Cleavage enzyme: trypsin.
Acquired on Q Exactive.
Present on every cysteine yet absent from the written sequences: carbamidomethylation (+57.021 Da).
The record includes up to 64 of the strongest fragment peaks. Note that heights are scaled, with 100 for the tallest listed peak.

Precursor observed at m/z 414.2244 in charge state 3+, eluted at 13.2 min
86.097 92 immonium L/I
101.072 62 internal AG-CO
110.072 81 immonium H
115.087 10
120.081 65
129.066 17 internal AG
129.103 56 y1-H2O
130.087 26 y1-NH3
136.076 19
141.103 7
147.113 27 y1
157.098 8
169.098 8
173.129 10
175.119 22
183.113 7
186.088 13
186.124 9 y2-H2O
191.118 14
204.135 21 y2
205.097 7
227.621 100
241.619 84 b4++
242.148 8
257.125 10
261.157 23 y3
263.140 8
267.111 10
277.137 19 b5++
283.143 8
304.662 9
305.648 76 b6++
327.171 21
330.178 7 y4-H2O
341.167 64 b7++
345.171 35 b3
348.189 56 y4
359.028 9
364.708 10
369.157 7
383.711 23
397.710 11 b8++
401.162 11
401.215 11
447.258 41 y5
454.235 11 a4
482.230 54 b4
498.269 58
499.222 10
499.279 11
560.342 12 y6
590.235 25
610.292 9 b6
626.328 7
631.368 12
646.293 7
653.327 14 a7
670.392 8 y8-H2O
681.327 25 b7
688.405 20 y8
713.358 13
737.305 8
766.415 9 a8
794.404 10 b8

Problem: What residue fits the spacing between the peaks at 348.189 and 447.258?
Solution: The peaks are 99.069 apart, matching valine (V) with residue mass 99.068.

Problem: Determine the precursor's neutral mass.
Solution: It is 1239.651 Da, since (m/z − 1.00728) × 3 gives that value.

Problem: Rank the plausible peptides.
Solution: RMGHAGAIVSGGK [high]

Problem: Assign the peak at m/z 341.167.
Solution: You are looking at b7++ at m/z 341.167, which corresponds to the first 7 residues (RMGHAGA), charge 2+.

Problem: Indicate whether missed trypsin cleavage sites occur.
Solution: The chain stayed uncut after R1, which makes 1.